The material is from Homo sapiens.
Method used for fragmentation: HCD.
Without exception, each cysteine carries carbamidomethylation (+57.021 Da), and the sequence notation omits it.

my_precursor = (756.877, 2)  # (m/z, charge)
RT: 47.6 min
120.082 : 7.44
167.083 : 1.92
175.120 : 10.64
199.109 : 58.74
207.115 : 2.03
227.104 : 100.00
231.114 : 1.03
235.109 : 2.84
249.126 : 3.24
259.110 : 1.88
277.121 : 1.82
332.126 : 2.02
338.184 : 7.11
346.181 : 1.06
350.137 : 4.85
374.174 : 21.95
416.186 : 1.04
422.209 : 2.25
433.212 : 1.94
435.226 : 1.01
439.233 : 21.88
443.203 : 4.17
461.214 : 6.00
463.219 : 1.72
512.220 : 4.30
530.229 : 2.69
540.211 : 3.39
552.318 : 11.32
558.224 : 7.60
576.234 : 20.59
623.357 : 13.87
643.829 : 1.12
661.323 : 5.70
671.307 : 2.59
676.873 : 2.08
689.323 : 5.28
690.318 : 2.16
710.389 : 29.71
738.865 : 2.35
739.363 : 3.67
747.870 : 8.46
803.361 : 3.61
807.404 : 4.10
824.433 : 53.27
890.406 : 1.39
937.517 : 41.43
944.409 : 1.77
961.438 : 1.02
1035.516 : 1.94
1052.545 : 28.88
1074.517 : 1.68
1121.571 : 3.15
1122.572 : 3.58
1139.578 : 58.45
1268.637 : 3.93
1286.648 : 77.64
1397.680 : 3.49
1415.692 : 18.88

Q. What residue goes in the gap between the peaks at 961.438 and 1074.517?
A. That is a gap of 113.079, so it matches leucine or isoleucine (L/I) (residue mass 113.084).

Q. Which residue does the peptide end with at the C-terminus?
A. Arginine, symbol R.

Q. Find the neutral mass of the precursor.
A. Using (m/z − 1.00728) × 2, the mass is 1511.739 Da.

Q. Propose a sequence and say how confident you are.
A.
* PEFSDLNSAITYR [0.99]

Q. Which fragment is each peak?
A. [(120.082, "F immonium"), (175.120, "y1"), (199.109, "a2"), (207.115, "internal FS-CO"), (227.104, "b2"), (235.109, "internal FS"), (249.126, "internal EF-CO"), (259.110, "internal EF-H2O"), (277.121, "internal EF"), (332.126, "internal FSD-H2O"), (338.184, "y2"), (346.181, "a3"), (350.137, "internal FSD"), (374.174, "b3"), (422.209, "y3-NH3"), (439.233, "y3"), (463.219, "internal FSDL"), (552.318, "y4"), (558.224, "b5-H2O"), (576.234, "b5"), (623.357, "y5"), (643.829, "y11²⁺"), (661.323, "a6"), (671.307, "b6-H2O"), (689.323, "b6"), (710.389, "y6"), (747.870, "p-H2O²⁺"), (803.361, "b7"), (807.404, "y7-NH3"), (824.433, "y7"), (937.517, "y8"), (944.409, "b9-NH3"), (961.438, "b9"), (1035.516, "y9-NH3"), (1052.545, "y9"), (1074.517, "b10"), (1121.571, "y10-H2O"), (1122.572, "y10-H2O M+1"), (1139.578, "y10"), (1268.637, "y11-H2O"), (1286.648, "y11"), (1397.680, "y12-H2O"), (1415.692, "y12")]

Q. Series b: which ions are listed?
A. b2, b3, b5, b6, b7, b9 and b10.

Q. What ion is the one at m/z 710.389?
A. The annotation at m/z 710.389 is y6, which stands for the last 6 residues (SAITYR), charge 1+.